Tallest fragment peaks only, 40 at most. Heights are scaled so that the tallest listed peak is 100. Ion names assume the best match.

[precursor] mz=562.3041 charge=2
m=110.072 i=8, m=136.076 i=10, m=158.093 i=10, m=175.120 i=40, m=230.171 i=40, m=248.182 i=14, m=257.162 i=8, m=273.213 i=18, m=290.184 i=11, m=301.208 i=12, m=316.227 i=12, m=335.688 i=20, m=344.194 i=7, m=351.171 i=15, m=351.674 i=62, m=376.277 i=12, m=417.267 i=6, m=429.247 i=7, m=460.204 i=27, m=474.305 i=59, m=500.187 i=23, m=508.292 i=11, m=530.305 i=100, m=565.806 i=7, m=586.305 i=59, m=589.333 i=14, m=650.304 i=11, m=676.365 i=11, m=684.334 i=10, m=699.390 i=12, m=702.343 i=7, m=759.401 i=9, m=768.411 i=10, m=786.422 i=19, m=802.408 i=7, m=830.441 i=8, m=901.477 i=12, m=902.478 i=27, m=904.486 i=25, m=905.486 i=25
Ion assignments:
m/z 175.120: y1
m/z 474.305: y4
m/z 589.333: y5
m/z 676.365: y6
m/z 301.208: b1
m/z 650.304: b4
m/z 158.093: y1-NH3
m/z 257.162: y2-NH3
m/z 344.194: y3-NH3
m/z 759.401: y7-CH4SO
m/z 586.305: b4-CH4SO
m/z 699.390: b5-CH4SO
m/z 786.422: b6-CH4SO
m/z 273.213: a1
m/z 530.305: precursor-CH4SO++
m/z 230.171: cleaved tag
Rank 1: [TMT6plex]-AM[Oxidation]SN[Deamidated]ISVR (confidence 0.99)
Modified residues: a TMT 6/10/11-plex tag on the N-terminus, oxidation on M2 and deamidation on N4; Precursor error: +2.7 ppm; Explained intensity: 53%; Taxon: Mus musculus; Stretches of unproven order: I5-V7

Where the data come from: Material from Mus musculus was analysed. Experimental condition: strain: C57BL/6J; material: pancreatic islets.